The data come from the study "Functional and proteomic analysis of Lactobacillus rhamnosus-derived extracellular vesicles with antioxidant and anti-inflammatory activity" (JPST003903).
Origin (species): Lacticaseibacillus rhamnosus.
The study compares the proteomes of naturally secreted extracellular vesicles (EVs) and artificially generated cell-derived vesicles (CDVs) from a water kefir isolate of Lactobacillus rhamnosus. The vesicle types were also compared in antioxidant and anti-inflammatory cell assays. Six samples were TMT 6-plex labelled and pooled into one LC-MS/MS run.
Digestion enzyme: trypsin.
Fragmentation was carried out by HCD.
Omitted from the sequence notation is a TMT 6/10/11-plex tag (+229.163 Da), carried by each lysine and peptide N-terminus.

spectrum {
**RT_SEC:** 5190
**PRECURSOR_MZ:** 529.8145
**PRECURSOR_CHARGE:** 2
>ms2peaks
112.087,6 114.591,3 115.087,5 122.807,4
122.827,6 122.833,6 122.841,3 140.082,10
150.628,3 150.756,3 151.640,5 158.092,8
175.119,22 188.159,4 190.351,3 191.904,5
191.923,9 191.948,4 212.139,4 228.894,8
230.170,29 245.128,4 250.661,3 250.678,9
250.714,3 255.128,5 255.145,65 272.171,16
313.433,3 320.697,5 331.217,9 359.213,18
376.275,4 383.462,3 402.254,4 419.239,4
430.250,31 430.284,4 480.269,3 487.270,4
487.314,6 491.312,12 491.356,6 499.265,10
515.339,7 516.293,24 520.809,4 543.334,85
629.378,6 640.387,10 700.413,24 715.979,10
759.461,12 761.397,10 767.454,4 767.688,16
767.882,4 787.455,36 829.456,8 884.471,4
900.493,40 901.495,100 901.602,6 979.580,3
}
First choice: EAIPFPR
Reliability: 99%
Modified residues: only the fixed ones | Molecular formula: C47[13C]4H80N11[15N]O12 | Error: +2.0 ppm | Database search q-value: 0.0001 | From protein: Asparagine--tRNA ligase (asnS, A0AAP8J2M5) | Location: 419-425 | Protein's organism: Lacticaseibacillus rhamnosus | Neutral mass: 1057.614 Da
Peak labels:
* 543.334 = b3
* 255.145 = y2-NH3
* 787.455 = b5
* 430.250 = b2
* 230.170 = whole tag
* 700.413 = y6
* 516.293 = y4
* 175.119 = y1
* 359.213 = b1
* 272.171 = y2
* 759.461 = a5
* 499.265 = y4-NH3
* 640.387 = b4
* 331.217 = a1
* 158.092 = y1-NH3
* 515.339 = a3
* 629.378 = y5
* 112.087 = immonium R-NH3
* 520.809 = prec-H2O^2
* 419.239 = y3
* 402.254 = a2
* 245.128 = internal PF